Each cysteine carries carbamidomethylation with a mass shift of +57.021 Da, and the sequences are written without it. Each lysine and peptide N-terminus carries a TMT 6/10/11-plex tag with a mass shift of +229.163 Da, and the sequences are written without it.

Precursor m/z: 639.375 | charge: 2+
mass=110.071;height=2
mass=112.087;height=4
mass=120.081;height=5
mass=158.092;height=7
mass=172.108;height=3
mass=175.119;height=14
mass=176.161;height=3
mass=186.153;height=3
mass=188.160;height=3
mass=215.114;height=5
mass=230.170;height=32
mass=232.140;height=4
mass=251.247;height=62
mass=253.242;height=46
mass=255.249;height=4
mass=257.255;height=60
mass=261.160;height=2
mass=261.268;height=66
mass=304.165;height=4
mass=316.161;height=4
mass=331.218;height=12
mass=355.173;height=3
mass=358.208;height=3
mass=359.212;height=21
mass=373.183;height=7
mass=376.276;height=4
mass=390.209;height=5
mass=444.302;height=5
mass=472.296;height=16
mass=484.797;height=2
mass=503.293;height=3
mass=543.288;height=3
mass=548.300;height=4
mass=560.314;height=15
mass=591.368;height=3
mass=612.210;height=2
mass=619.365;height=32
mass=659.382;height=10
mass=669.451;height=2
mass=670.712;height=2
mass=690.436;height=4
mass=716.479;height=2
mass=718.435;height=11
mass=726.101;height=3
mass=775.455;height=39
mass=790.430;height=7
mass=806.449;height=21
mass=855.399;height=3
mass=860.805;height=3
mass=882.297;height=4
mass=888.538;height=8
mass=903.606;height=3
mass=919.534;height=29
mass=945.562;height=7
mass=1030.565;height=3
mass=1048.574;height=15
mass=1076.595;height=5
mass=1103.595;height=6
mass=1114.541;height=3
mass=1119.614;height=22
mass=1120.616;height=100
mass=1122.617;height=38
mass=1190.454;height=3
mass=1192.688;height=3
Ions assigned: immonium R-17 (112.087), immonium F (120.081), y1-17 (158.092), y1 (175.119), y2-17 (215.114), intact tag (230.170), y2 (232.140), FVG internal (304.165), y3-17 (316.161), a1 (331.218), b1 (359.212), y4-17 (373.183), y4 (390.209), a2 (444.302), b2 (472.296), y5 (503.293), y6-17 (543.288), y6 (560.314), a3 (591.368), b3 (619.365), y7 (659.382), a4 (690.436), b4 (718.435), b5 (775.455), y8 (806.449), b6 (888.538), y9 (919.534), b7 (945.562)
Match: EIFVGIGTGR
Probability: 99%
Monoisotopic mass: 1276.7342 Da | Explained intensity: 40% | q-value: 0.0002 | Protein match: Dimethylargininase (MGAL_10B057303, A0A8B6D255)

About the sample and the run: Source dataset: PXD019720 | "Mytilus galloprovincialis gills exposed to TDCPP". The sample derives from Mytilus galloprovincialis. Sample conditions: run type: fraction series; material: gills; mixed conditions: control, solvent control (acetone) and TDCPP 10 µg/L at 7 and 28 days; extract: high pH reversed-phase peptide fraction; fraction: fraction 6. Proteins were cut into peptides with trypsin. Instrument = LTQ Orbitrap Elite.